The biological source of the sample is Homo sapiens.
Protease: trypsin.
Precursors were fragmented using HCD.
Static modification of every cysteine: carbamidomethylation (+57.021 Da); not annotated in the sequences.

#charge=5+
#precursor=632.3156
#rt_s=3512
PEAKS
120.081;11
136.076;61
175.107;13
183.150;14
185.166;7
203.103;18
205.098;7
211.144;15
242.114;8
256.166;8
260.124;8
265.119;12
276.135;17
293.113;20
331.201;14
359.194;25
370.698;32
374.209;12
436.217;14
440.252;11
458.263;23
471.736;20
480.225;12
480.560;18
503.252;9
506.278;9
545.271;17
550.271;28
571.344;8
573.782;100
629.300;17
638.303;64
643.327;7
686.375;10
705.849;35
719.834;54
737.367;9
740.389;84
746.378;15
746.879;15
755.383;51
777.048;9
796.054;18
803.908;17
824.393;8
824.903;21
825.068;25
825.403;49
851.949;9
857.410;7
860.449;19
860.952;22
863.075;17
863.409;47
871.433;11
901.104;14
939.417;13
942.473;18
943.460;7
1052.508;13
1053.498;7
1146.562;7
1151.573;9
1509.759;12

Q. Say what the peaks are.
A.
| m/z | ion |
|---|---|
| 120.081 | imm. F |
| 136.076 | imm. Y |
| 175.107 | a2 |
| 183.150 | internal PI-CO |
| 203.103 | b2 |
| 205.098 | internal GF |
| 211.144 | internal PI |
| 242.114 | b3-H2O |
| 256.166 | internal GVV |
| 260.124 | b3 |
| 265.119 | internal YE-CO |
| 276.135 | internal GFA |
| 293.113 | internal YE |
| 331.201 | a4 |
| 359.194 | b4 |
| 370.698 | y6^2+ |
| 374.209 | internal PIY |
| 436.217 | y7^2+ |
| 440.252 | b5-H2O |
| 458.263 | b5 |
| 471.736 | y8^2+ |
| 480.225 | y12^3+ |
| 480.560 | y12^3+ iso1 |
| 503.252 | internal PIYE |
| 506.278 | y4 |
| 545.271 | y9^2+ |
| 550.271 | y14^3+ |
| 571.344 | b6 |
| 573.782 | y10^2+ |
| 629.300 | y11-H2O^2+ |
| 638.303 | y11^2+ |
| 686.375 | b7 |
| 705.849 | b15^2+ |
| 719.834 | y12^2+ |
| 740.389 | y6 |
| 746.378 | b16-H2O^2+ |
| 746.879 | b16-H2O^2+ iso1 |
| 755.383 | b16^2+ |
| 803.908 | b17^2+ |
| 824.903 | y14^2+ |
| 860.449 | b18^2+ |
| 860.952 | b18^2+ iso1 |
| 863.075 | y24^3+ |
| 863.409 | y24^3+ iso1 |
| 871.433 | y7 |
| 942.473 | y8 |
| 1146.562 | y10 |
| 1509.759 | b16 |

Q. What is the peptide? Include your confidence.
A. TTGVVLDSGDGVTHAVPIYEGFAMPHSIMR, 99%